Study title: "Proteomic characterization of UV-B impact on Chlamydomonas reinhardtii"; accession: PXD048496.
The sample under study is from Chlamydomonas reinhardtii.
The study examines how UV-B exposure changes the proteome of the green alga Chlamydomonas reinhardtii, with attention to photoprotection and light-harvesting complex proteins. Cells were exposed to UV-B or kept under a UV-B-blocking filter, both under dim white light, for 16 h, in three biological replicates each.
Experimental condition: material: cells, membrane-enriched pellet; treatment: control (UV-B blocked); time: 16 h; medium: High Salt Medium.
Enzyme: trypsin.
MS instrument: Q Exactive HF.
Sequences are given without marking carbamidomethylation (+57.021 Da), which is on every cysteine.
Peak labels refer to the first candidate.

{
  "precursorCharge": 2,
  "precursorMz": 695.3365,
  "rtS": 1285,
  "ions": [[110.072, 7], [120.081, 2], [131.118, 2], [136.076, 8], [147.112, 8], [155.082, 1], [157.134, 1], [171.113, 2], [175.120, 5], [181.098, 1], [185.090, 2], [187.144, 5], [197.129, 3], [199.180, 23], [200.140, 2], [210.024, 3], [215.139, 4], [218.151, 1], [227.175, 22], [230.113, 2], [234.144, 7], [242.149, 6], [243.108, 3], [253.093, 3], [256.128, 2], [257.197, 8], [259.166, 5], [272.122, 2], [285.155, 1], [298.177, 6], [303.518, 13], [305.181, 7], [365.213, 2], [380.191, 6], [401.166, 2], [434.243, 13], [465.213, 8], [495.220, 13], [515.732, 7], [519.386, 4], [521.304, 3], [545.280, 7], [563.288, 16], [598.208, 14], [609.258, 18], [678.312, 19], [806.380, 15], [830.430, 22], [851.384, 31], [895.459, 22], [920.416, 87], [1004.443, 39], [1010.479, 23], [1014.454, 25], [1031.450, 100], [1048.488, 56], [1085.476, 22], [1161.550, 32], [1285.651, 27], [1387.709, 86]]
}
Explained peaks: imm(H) (110.072); imm(Y) (136.076); y1 (147.112); a2 (215.139); internal-AAS (230.113); y2 (234.144); y3 (305.181); b3 (380.191); b4 (495.220); b5 (609.258); b7 (851.384); y8 (895.459); y9 (1010.479); b8 (1014.454); b9 (1085.476)
Interpretation: [Formyl]-TLHDNLEYAASK 45% / another sequence or form 55%